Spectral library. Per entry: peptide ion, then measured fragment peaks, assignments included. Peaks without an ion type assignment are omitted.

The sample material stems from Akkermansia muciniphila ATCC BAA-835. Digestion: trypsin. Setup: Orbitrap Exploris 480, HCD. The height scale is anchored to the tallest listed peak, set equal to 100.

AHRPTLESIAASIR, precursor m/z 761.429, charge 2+
110.071 57 Imm-H
175.119 34 y1
201.124 10 internal SI
209.103 23 b2
348.177 14 b3-NH3
365.204 47 b3
538.797 12 b10 2+
574.321 7 b11 2+
608.824 9 b12-H2O 2+
657.383 13 y12 2+
717.416 20 y7
752.422 33 precursor-H2O 2+
752.916 58 precursor-NH3 2+
805.430 12 b7
1147.613 11 b11
1157.651 100 y11
1234.651 8 b12
1296.736 9 y12-NH3
1319.747 9 a13
1347.724 13 b13
Conf.: 0.99

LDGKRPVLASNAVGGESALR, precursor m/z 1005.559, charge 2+
175.118 9 y1
186.124 1 internal GK
342.224 2 internal GKR
446.272 9 y4
553.309 2 b5-NH3
570.333 7 b5
689.357 1 y7
798.942 1 y16 2+
799.445 1 y16 2+ isotope
861.968 1 b18 2+
882.992 4 y18-NH3 2+
891.505 100 y18 2+
940.496 1 y19-NH3 2+
996.556 20 precursor-H2O 2+
997.047 49 precursor-NH3 2+
1060.550 1 y11
1131.578 2 y12
1244.655 1 y13
1440.785 10 y15
1564.833 3 b16
1835.997 2 b19
Conf.: 0.99

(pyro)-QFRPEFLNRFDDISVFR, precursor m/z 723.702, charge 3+
101.071 15 Imm-Q
102.055 26 Imm-E
120.081 91 Imm-F
175.119 51 y1
227.102 13 internal PE
231.114 13 a2
305.160 14 y2-NH3
415.209 25 b3
508.287 17 y4
585.634 13 y14 3+
586.304 29 b9 2+
621.372 73 y5
634.818 12 y10 2+
641.304 23 b5
691.367 11 y11 2+
717.352 44 b11 2+
717.696 16 precursor-H2O 3+
718.031 30 precursor-NH3 3+
736.398 38 y6
764.900 28 y12 2+
774.865 100 b12 2+
788.378 18 b6
829.428 13 y13 2+
851.422 19 y7
865.926 11 b14-H2O 2+
874.921 20 b14 2+
877.948 65 y14 2+
901.464 13 b7
924.461 34 b15 2+
997.999 21 b16 2+
998.492 57 y8
Conf.: 0.99

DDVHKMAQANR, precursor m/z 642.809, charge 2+
110.071 58 Imm-H
175.119 8 y1
231.061 6 b2
237.135 12 internal VH
266.161 14 internal HK
360.199 6 y3
365.230 5 internal VHK
409.717 14 y7 2+
439.193 16 a4
467.184 28 b4
478.248 78 y8 2+
488.258 11 y4
527.782 41 y9 2+
559.295 36 y5
585.296 17 y10 2+
595.284 22 b5
633.803 16 precursor-H2O 2+
634.298 23 precursor-NH3 2+
690.335 97 y6
726.323 9 b6
797.366 5 b7
801.408 4 y7-NH3
818.430 100 y7
955.490 22 y8
Conf.: 0.99